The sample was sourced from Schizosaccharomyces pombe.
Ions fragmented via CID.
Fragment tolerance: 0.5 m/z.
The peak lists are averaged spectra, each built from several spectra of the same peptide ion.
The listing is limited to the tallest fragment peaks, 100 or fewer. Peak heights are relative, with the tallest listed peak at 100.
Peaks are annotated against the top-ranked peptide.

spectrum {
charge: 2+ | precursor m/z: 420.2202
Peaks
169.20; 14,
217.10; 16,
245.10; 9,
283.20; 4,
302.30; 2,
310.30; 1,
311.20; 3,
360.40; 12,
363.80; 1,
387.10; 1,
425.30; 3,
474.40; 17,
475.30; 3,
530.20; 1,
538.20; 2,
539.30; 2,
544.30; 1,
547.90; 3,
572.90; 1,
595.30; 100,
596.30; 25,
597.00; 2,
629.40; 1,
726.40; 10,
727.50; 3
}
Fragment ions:
425.30 → y3
595.30 → y5
726.40 → y6
245.10 → b2
217.10 → a2
596.30 → y5 isotope
727.50 → y6 isotope
Suggested sequence: LMGLYDK
Confidence in the match: leaning
Close rivals: LMGVYEK (doubtful)
More than one peptide fits the precursor and some of the fragments.